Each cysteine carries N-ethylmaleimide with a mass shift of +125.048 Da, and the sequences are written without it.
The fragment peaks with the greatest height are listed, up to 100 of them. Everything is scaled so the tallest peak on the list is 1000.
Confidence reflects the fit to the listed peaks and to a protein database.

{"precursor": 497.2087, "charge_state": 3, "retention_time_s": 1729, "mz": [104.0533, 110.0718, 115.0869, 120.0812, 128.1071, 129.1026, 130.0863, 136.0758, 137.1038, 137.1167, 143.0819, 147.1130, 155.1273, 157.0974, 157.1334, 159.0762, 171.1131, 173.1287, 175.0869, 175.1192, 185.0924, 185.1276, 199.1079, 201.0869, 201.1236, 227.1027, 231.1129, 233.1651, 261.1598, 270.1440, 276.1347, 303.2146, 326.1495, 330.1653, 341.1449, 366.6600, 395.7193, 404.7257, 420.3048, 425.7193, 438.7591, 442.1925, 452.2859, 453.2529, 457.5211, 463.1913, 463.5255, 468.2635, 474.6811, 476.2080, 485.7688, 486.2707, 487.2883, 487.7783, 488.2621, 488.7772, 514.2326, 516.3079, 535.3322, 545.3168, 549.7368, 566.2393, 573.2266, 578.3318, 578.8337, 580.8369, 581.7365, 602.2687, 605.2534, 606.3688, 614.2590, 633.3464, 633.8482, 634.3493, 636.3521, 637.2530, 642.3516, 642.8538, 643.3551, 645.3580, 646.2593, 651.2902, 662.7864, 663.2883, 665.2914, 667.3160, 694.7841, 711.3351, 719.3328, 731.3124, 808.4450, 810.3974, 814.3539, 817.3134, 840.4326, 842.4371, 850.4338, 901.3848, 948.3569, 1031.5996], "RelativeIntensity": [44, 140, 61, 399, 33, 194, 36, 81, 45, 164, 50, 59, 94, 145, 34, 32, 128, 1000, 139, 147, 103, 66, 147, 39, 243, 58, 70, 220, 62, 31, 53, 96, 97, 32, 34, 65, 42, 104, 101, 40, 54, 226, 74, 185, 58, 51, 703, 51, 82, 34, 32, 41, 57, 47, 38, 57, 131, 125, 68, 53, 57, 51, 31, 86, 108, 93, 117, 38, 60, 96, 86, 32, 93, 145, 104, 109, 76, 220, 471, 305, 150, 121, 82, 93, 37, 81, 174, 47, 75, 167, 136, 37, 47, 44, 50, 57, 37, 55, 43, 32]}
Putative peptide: TPENM[+15.9949]SYHCTR[+10.0083]
Match confidence: very high, 99%
Precursor error: +2.8 ppm; Matched intensity: 27%; Backbone bonds with an ion: 9 of 10; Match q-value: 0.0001; Measured neutral mass: 1488.604 Da; Order not shown by the fragments: C9-T10
Peak assignments: 104.0533: imm. M, 110.0718: imm. H, 136.0758: imm. Y, 171.1131: a2, 185.1276: y1, 199.1079: b2, 326.1495: y4 2+, 442.1925: b4, 463.5255: y10 3+, 514.2326: y3, 549.7368: y8-CH4SO 2+, 573.2266: y8-NH3 2+, 581.7365: y8 2+, 614.2590: y9-CH4SO 2+, 637.2530: y9-H2O 2+, 646.2593: y9 2+, 651.2902: y4, 662.7864: y10-CH4SO 2+, 663.2883: y10-CH4SO 2+ iso1, 694.7841: y10 2+, 814.3539: y5, 901.3848: y6

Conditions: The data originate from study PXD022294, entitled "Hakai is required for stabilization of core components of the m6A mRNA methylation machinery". The sample comes from Drosophila melanogaster. Sample details: strain: S2R+; material: cells; silac mix: Hakai knockdown (heavy) vs lacZ control knockdown (light), forward. The proteins had been digested by trypsin. MS2 spectra: HCD, acquired on Q Exactive Plus.